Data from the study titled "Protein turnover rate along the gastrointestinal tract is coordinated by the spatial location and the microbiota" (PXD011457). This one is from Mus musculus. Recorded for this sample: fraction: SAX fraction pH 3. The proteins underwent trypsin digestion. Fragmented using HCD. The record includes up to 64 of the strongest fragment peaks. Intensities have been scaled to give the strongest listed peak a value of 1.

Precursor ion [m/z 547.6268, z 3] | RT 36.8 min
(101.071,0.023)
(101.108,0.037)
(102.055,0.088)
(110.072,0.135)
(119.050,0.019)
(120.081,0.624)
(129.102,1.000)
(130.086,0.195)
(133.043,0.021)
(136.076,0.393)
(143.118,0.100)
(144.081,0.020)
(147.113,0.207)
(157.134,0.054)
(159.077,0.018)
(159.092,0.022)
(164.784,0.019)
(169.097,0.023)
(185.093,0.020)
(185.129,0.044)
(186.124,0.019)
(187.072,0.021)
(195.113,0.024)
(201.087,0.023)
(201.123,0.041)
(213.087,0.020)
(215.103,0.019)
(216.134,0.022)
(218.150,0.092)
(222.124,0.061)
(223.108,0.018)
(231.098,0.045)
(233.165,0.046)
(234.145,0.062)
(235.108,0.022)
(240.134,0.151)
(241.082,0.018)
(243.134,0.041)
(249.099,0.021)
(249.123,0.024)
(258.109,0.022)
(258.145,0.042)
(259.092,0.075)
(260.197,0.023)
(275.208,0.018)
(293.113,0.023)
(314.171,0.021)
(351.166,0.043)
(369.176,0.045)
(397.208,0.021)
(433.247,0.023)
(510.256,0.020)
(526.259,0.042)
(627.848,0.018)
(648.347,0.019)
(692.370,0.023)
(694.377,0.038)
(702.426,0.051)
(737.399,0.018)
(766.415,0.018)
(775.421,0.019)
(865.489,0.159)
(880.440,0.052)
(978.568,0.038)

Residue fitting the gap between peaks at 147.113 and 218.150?
Spacing 71.037 -> alanine (A), residue mass 71.037.

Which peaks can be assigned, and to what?
y1 +K 147.113, y2 +A 218.150, y6 702.426, y7 +Y 865.489, y7++ 433.247, y8 +I 978.568, y10++ +EF 627.848, y11++ +E 692.370, b2 +EK 258.145, y1-H2O 129.102, y1-NH3 130.086, y2-NH3 201.123, b2-H2O 240.134, b3-H2O 369.176, b3-H2O++ 185.093, a1 102.055, internal-EE-CO 231.098, internal-EE-H2O 241.082, internal-EE 259.092, immonium Q 101.071, immonium K 101.108, immonium F 120.081, immonium Y 136.076

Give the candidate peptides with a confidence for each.
  EKEEFIYSRLQAK (very strong, 99%)

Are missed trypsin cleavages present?
2 missed, following K2 and R9.

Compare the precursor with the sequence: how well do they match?
Error +1.0 ppm vs. calculated m/z 547.6263.

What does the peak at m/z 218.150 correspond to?
The peak at m/z 218.150 is the ion y2, which here means the last 2 residues (AK), charge 1+.

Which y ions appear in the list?
y1, y2, y6, y7, y8, y10 and y11.